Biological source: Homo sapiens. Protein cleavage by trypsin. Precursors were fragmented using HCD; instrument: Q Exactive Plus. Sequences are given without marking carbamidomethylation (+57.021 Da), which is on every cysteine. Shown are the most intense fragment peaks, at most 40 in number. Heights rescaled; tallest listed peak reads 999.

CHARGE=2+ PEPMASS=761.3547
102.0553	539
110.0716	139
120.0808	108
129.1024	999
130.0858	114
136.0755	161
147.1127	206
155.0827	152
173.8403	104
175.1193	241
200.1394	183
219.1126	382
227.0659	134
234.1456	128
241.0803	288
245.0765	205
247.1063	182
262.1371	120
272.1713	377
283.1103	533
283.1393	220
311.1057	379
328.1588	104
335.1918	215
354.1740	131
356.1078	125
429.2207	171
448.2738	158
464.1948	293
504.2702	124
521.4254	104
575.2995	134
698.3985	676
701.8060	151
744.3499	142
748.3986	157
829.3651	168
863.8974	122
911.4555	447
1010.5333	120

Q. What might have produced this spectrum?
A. M[Oxidation]YSNVYYHITSK (confidence 99%)

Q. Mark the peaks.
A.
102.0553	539 ?
110.0716	139 Imm-H
120.0808	108 ?
129.1024	999 y1-H2O
130.0858	114 y1-NH3
136.0755	161 Imm-Y
147.1127	206 y1
155.0827	152 ?
173.8403	104 ?
175.1193	241 ?
200.1394	183 ?
219.1126	382 ?
227.0659	134 ?
234.1456	128 y2
241.0803	288 ?
245.0765	205 ?
247.1063	182 b2-CH4SO
262.1371	120 ?
272.1713	377 ?
283.1103	533 a2
283.1393	220 ?
311.1057	379 b2
328.1588	104 ?
335.1918	215 y3
354.1740	131 ?
356.1078	125 ?
429.2207	171 ?
448.2738	158 y4
464.1948	293 internal YYH
504.2702	124 ?
521.4254	104 ?
575.2995	134 ?
698.3985	676 ?
701.8060	151 ?
744.3499	142 ?
748.3986	157 y6
829.3651	168 ?
863.8974	122 ?
911.4555	447 y7
1010.5333	120 y8

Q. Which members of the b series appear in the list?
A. b2.

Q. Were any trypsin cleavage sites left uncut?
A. The peptide contains none.